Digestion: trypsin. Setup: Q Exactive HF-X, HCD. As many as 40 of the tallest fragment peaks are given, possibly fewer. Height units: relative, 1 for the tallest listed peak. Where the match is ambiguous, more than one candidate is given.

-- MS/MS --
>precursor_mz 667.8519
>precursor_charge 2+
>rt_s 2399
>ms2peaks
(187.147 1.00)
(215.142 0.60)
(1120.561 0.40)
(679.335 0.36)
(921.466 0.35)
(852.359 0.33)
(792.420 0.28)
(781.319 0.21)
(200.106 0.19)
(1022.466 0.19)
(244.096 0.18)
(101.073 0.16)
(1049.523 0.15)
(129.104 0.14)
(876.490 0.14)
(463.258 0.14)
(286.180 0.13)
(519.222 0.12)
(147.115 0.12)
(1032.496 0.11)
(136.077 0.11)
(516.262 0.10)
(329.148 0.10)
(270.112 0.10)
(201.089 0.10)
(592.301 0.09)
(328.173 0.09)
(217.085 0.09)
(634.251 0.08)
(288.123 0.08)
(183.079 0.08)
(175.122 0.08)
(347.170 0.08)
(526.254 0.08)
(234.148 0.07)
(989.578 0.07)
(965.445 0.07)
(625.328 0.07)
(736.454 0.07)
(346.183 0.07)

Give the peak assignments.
[(147.115, "y1 +K"), (234.148, "y2 +S"), (463.258, "y4 +TQ"), (592.301, "y5 +E"), (679.335, "y6 +S"), (792.420, "y7 +L"), (921.466, "y8 +E"), (1049.523, "y9 +Q"), (1120.561, "y10 +A"), (215.142, "b2 +TL"), (286.180, "b3 +A"), (129.104, "y1-H2O"), (1032.496, "y9-NH3"), (516.262, "y9-H2O++"), (526.254, "b5-NH3"), (187.147, "a2"), (200.106, "AQ internal"), (217.085, "SE internal"), (329.148, "AQE internal"), (101.073, "imm Q")]

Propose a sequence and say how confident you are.
TLAQELSETQSK [near certain]
Further peaks fit a co-eluting peptide: GADAGLAFDGDGDR [z=2] - y1 175.122, b3 244.096, y3 347.170, y5 519.222, y6 634.251, y7 781.319, y8 852.359, y9 965.445, y10 1022.466